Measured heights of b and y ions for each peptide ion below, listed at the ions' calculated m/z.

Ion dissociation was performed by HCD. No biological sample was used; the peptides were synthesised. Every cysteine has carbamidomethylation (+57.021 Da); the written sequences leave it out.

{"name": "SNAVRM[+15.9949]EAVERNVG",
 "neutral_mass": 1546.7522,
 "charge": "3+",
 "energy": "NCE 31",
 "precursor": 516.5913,
 "mz_array": [175.108, 202.082, 273.119, 402.687, 445.252, 574.294, 588.793, 638.327, 673.363, 673.846, 687.333, 730.867, 736.867, 744.400, 875.404],
 "intensity_array": [0.03, 0.41, 0.14, 0.04, 0.10, 0.41, 0.27, 0.42, 0.50, 1.00, 0.17, 0.14, 0.08, 0.12, 0.07],
 "label": ["y_2", "b_2", "b_3", "b_7^2+", "y_4", "y_5", "y_10^2+", "y_11^2+", "y_6", "y_12^2+", "b_12^2+", "y_13^2+", "b_13^2+", "y_7", "b_8"]}

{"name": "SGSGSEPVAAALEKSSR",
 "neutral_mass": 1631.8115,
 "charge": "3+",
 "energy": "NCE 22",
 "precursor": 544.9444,
 "mz_array": [145.061, 232.093, 289.114, 349.183, 376.146, 466.762, 477.278, 505.189, 564.822, 606.321, 629.344, 672.859, 701.370, 719.405, 744.886, 773.397, 790.442, 861.479, 932.516],
 "intensity_array": [0.20, 0.20, 0.05, 0.01, 0.05, 0.02, 0.01, 0.12, 1.00, 0.01, 0.40, 0.47, 0.83, 0.01, 0.64, 0.11, 0.01, 0.01, 0.01],
 "label": ["b_2", "b_3", "b_4", "y_3", "b_5", "y_9^2+", "y_4", "b_6", "y_11^2+", "y_5", "y_12^2+", "y_13^2+", "y_14^2+", "y_6", "y_15^2+", "y_16^2+", "y_7", "y_8", "y_9"]}

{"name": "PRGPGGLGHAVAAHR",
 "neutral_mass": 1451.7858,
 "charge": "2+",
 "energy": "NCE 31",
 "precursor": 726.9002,
 "mz_array": [175.119, 254.161, 311.183, 600.323, 624.358, 639.844, 818.438, 1070.585, 1142.618, 1199.639, 1278.681],
 "intensity_array": [1.00, 0.48, 0.15, 0.25, 0.14, 0.12, 0.13, 0.20, 0.22, 0.84, 0.43],
 "label": ["y_1", "b_2", "b_3", "y_13^2+", "y_6", "b_14^2+", "y_8", "b_12", "y_12", "y_13", "b_14"]}

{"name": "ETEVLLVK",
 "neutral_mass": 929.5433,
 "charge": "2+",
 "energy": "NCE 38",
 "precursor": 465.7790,
 "mz_array": [147.113, 231.098, 246.181, 359.265, 360.140, 472.349, 571.418, 700.460, 801.508],
 "intensity_array": [0.95, 0.16, 1.00, 0.61, 0.05, 0.70, 0.32, 0.19, 0.03],
 "label": ["y_1", "b_2", "y_2", "y_3", "b_3", "y_4", "y_5", "y_6", "y_7"]}

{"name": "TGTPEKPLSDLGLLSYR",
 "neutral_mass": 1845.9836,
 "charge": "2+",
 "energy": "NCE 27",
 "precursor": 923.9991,
 "mz_array": [159.076, 175.119, 260.124, 338.182, 357.177, 425.214, 456.245, 486.219, 538.298, 614.314, 617.346, 651.382, 681.393, 708.404, 711.367, 745.914, 794.441, 821.488, 824.451, 844.965, 873.475, 911.483, 936.515, 1023.547, 1026.510, 1136.631, 1139.594, 1233.684, 1309.700, 1361.779, 1422.784, 1490.821, 1587.874, 1672.879],
 "intensity_array": [0.01, 0.03, 0.04, 0.02, 0.01, 0.04, 0.03, 0.06, 0.03, 0.10, 0.02, 0.01, 0.15, 0.04, 0.01, 0.01, 0.81, 0.19, 0.02, 0.11, 0.03, 0.01, 0.04, 0.07, 0.09, 0.03, 0.01, 1.00, 0.02, 0.06, 0.02, 0.03, 0.05, 0.01],
 "label": ["b_2", "y_1", "b_3", "y_2", "b_4", "y_3", "b_9^2+", "b_5", "y_4", "b_6", "y_11^2+", "y_5", "y_12^2+", "y_6", "b_7", "y_13^2+", "y_14^2+", "y_7", "b_8", "y_15^2+", "y_16^2+", "b_9", "y_8", "y_9", "b_10", "y_10", "b_11", "y_11", "b_13", "y_12", "b_14", "y_13", "y_14", "b_16"]}

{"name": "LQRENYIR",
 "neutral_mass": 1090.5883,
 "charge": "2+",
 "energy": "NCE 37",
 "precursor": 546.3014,
 "mz_array": [175.119, 242.150, 288.203, 321.172, 398.251, 402.704, 425.730, 451.266, 489.759, 527.294, 565.309, 641.337, 694.352, 804.400, 917.484],
 "intensity_array": [1.00, 0.15, 0.10, 0.05, 0.13, 0.05, 0.10, 0.13, 0.11, 0.10, 0.28, 0.38, 0.39, 0.63, 0.20],
 "label": ["y_1", "b_2", "y_2", "b_5^2+", "b_3", "b_6^2+", "y_6^2+", "y_3", "y_7^2+", "b_4", "y_4", "b_5", "y_5", "b_6", "b_7"]}

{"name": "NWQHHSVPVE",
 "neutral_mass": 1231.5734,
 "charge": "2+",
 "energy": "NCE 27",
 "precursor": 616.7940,
 "mz_array": [148.060, 247.129, 301.130, 344.182, 352.157, 395.673, 429.188, 443.250, 445.207, 493.733, 543.267, 559.773, 566.247, 667.341, 703.306, 790.338, 804.400, 889.406, 932.458, 986.459, 1085.528],
 "intensity_array": [0.13, 0.07, 0.04, 1.00, 0.01, 0.05, 0.02, 0.02, 0.28, 0.25, 0.26, 0.01, 0.05, 0.03, 0.09, 0.14, 0.05, 0.80, 0.06, 0.01, 0.06],
 "label": ["y_1", "y_2", "b_2", "y_3", "b_5^2+", "b_6^2+", "b_3", "y_4", "b_7^2+", "b_8^2+", "b_9^2+", "y_9^2+", "b_4", "y_6", "b_5", "b_6", "y_7", "b_7", "y_8", "b_8", "b_9"]}

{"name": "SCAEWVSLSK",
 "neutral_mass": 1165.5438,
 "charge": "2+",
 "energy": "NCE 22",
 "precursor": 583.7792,
 "mz_array": [147.113, 234.145, 248.070, 319.107, 347.229, 434.261, 448.150, 460.248, 533.329, 540.263, 634.229, 719.409, 733.297, 820.329, 848.451, 919.488, 933.413, 1020.445],
 "intensity_array": [0.03, 0.11, 0.65, 0.20, 0.05, 0.24, 0.18, 0.02, 0.18, 0.16, 0.08, 0.32, 0.08, 0.02, 0.34, 1.00, 0.02, 0.01],
 "label": ["y_1", "y_2", "b_2", "b_3", "y_3", "y_4", "b_4", "y_8^2+", "y_5", "y_9^2+", "b_5", "y_6", "b_6", "b_7", "y_7", "y_8", "b_8", "b_9"]}

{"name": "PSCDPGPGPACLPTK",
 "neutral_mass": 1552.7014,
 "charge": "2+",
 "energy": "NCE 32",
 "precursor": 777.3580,
 "mz_array": [147.113, 185.092, 248.160, 345.123, 345.213, 393.713, 422.223, 458.297, 460.150, 470.750, 499.260, 547.787, 557.202, 605.300, 614.224, 618.328, 685.316, 689.365, 711.277, 768.298, 786.418, 843.439, 936.388, 940.492, 997.514, 1094.566, 1096.419, 1369.624, 1456.656],
 "intensity_array": [0.06, 0.15, 0.05, 0.08, 0.35, 0.01, 0.01, 0.07, 0.67, 0.12, 0.04, 0.24, 0.04, 0.02, 0.10, 0.06, 0.01, 0.02, 0.01, 0.07, 0.13, 0.06, 0.04, 0.33, 0.21, 1.00, 0.05, 0.03, 0.04],
 "label": ["y_1", "b_2", "y_2", "b_3", "y_3", "y_7^2+", "y_8^2+", "y_4", "b_4", "y_9^2+", "y_10^2+", "y_11^2+", "b_5", "y_12^2+", "b_6", "y_5", "y_13^2+", "y_6", "b_7", "b_8", "y_7", "y_8", "b_10", "y_9", "y_10", "y_11", "b_11", "y_13", "y_14"]}

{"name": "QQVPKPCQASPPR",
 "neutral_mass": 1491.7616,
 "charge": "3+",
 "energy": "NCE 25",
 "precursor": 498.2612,
 "mz_array": [175.119, 228.632, 257.124, 272.172, 356.193, 369.224, 419.716, 456.257, 456.721, 520.769, 527.294, 569.295, 611.306, 618.830, 655.352, 682.859, 815.383, 912.436],
 "intensity_array": [0.02, 0.01, 0.06, 0.02, 0.04, 0.10, 0.01, 0.11, 0.17, 0.07, 0.08, 1.00, 0.04, 0.32, 0.03, 0.02, 0.01, 0.13],
 "label": ["y_1", "y_4^2+", "b_2", "y_2", "b_3", "y_3", "b_7^2+", "y_4", "y_8^2+", "y_9^2+", "y_5", "y_10^2+", "b_11^2+", "y_11^2+", "y_6", "y_12^2+", "y_7", "y_8"]}

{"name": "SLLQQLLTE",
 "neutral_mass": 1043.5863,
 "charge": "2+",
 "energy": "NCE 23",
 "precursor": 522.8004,
 "mz_array": [148.060, 201.123, 249.108, 314.207, 362.192, 442.266, 475.276, 570.325, 603.335, 683.409, 731.393, 796.493, 844.477, 897.540],
 "intensity_array": [0.45, 0.22, 1.00, 0.09, 0.12, 0.06, 0.07, 0.10, 0.09, 0.28, 0.04, 0.29, 0.03, 0.12],
 "label": ["y_1", "b_2", "y_2", "b_3", "y_3", "b_4", "y_4", "b_5", "y_5", "b_6", "y_6", "b_7", "y_7", "b_8"]}